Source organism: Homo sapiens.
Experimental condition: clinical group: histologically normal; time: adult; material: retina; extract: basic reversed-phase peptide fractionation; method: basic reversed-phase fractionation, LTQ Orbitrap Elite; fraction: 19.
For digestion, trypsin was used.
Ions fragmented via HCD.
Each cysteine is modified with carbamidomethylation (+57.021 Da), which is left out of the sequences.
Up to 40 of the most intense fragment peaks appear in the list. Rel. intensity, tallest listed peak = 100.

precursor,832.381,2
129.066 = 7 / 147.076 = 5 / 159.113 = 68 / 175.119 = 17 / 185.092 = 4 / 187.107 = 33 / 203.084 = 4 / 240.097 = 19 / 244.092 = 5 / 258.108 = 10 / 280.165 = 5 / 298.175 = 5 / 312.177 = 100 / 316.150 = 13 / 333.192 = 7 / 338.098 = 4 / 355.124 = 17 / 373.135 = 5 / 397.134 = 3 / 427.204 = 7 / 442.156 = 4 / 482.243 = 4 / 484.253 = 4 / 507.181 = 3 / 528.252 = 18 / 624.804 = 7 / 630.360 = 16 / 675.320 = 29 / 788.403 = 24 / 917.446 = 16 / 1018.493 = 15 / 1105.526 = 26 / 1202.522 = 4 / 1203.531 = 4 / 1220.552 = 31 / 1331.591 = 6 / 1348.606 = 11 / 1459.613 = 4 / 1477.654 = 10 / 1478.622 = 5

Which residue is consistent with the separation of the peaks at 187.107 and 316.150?
It works out to 129.043, which fits glutamate (E) (residue mass 129.043).

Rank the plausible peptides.
SVEQDSTELFTN(+0.98)HR
Reliability: near certain, 99%

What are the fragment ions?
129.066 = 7 none / 147.076 = 5 none / 159.113 = 68 a2 / 175.119 = 17 y1 / 185.092 = 4 none / 187.107 = 33 b2 / 203.084 = 4 none / 240.097 = 19 internal EQ-H2O / 244.092 = 5 internal QD / 258.108 = 10 internal EQ / 280.165 = 5 none / 298.175 = 5 none / 312.177 = 100 y2 / 316.150 = 13 b3 / 333.192 = 7 none / 338.098 = 4 none / 355.124 = 17 internal EQD-H2O / 373.135 = 5 internal EQD / 397.134 = 3 none / 427.204 = 7 y3 / 442.156 = 4 none / 482.243 = 4 none / 484.253 = 4 none / 507.181 = 3 none / 528.252 = 18 y4 / 624.804 = 7 none / 630.360 = 16 none / 675.320 = 29 y5 / 788.403 = 24 y6 / 917.446 = 16 y7 / 1018.493 = 15 y8 / 1105.526 = 26 y9 / 1202.522 = 4 none / 1203.531 = 4 y10-NH3 / 1220.552 = 31 y10 / 1331.591 = 6 y11-NH3 / 1348.606 = 11 y11 / 1459.613 = 4 none / 1477.654 = 10 y12 / 1478.622 = 5 none

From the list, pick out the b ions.
b2 and b3.

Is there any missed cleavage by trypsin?
There are none.